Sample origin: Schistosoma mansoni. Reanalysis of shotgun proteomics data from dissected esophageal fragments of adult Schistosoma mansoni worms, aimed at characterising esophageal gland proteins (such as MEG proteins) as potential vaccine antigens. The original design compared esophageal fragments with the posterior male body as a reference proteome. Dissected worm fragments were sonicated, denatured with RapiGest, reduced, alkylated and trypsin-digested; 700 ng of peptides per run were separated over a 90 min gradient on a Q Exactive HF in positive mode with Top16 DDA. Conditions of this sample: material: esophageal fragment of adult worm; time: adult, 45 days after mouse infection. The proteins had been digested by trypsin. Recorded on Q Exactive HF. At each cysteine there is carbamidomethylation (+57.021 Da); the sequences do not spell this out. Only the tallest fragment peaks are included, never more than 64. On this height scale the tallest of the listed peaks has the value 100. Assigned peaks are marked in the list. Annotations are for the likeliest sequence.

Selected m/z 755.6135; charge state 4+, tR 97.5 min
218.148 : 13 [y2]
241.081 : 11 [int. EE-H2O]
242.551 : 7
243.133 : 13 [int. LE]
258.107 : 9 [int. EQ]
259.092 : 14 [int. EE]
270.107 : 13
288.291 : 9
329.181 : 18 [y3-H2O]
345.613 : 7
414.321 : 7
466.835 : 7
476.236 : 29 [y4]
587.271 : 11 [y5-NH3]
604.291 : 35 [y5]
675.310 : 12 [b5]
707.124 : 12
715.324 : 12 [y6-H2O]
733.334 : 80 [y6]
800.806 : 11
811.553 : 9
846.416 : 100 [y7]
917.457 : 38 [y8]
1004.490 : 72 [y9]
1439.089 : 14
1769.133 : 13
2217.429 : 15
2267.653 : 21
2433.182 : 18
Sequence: RLEM[Oxidation]EKEELQAALEEAESALEQEEAK (90%)
Modifications: oxidation on M4 | Chemical formula: C125H207N33O51S | Error: -3.0 ppm | Matched intensity: 74% | Bond coverage: 8 of 25 | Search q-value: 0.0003 | Residues whose order the peaks leave open: R1-E5, K6-E17, A25-K26